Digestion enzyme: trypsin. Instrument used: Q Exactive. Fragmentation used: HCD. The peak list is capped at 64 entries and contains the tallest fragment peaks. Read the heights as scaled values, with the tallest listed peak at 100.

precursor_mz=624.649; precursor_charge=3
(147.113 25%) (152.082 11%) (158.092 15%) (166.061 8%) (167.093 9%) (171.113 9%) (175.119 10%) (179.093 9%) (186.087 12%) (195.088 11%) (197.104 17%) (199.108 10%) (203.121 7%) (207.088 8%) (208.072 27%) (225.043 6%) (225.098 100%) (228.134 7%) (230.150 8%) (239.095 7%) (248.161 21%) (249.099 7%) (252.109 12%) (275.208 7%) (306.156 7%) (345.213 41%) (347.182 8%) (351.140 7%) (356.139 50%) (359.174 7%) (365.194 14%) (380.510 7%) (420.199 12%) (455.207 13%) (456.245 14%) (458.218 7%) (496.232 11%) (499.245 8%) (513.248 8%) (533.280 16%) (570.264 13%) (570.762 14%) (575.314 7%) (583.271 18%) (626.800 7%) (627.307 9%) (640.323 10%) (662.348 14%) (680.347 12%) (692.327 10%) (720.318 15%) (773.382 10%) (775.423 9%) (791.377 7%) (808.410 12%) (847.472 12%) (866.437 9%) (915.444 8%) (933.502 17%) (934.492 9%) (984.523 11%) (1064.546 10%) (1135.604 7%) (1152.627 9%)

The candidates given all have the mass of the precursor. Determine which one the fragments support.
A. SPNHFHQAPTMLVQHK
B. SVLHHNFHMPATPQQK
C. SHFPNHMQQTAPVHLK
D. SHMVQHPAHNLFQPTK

SHMVQHPAHNLFQPTK (D).

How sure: near certain
Ions assigned: 147.113 y1 | 171.113 PT-CO internal | 197.104 a2 | 199.108 PT internal | 207.088 b2-H2O | 225.098 b2 | 228.134 y4-H2O++ | 230.150 y2-H2O | 248.161 y2 | 252.109 HN internal | 306.156 HPA internal | 345.213 y3 | 356.139 b3 | 359.174 MVQ internal | 365.194 VQH internal | 420.199 PAHN internal | 455.207 b4 | 456.245 y4-NH3 | 496.232 HMVQ internal | 513.248 b9++ | 533.280 PAHNL internal | 570.264 b10++ | 570.762 b10++ M+1 | 583.271 b5 | 626.800 b11++ | 627.307 b11++ M+1 | 680.347 PAHNLF internal | 692.327 a6 | 720.318 b6 | 847.472 y7 | 984.523 y8 | 1135.604 y10-NH3 | 1152.627 y10